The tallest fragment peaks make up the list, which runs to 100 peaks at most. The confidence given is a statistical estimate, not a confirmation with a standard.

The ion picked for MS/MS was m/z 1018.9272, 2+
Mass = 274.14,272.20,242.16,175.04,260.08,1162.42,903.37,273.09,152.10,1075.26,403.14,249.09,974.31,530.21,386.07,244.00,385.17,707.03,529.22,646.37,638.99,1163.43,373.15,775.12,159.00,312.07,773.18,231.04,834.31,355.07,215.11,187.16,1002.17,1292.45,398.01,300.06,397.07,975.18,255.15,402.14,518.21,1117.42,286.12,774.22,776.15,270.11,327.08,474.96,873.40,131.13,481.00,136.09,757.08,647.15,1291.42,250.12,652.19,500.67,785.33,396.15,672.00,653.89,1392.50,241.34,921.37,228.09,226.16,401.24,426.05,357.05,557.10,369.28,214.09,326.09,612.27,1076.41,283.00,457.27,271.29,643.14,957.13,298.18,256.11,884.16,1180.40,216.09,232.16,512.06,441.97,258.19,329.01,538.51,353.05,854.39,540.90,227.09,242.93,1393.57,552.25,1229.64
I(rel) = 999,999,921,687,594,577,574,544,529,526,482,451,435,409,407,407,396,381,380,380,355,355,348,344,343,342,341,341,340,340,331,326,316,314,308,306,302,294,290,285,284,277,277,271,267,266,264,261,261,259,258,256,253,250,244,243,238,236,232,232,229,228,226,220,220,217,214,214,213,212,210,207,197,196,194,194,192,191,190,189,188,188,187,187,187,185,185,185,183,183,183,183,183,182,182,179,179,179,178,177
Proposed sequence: SATLSSTESTAS(ph)GMQDEVR (toss-up) or SATLSSTEST(ph)ASGMQDEVR (long shot) or SATLSSTES(ph)TASGMQDEVR (long shot) or SATLS(ph)STESTASGMQDEVR (long shot)
The site of the modification is ambiguous.
Protein: A-kinase anchor protein 12 (Akap12, Q9WTQ5) | Residues: 626-644 | Organism: Mus musculus | Neutral mass: 2035.840 Da
Identified fragments, assuming the first:
a2: 131.13
b2: 159.00
y1: 175.04
b3-18: 242.16
b3: 260.08
y2: 274.14
b4-18: 355.07
b4: 373.15
y3: 403.14
y4: 518.21
b6-18: 529.22
y5 or y12-98^2: 646.37
y7: 834.31
y8-98: 903.37
y9-98: 974.31
y9-98+i: 975.18
y11-98: 1162.42
y11-98+i: 1163.43
y12-98: 1291.42
y13-98: 1392.50
y13-98+i: 1393.57

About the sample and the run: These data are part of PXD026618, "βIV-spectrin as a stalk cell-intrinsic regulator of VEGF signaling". The biological material was derived from Mus musculus. The instrument used was Orbitrap Fusion Lumos. Expect fragment mass errors of up to 0.5 m/z.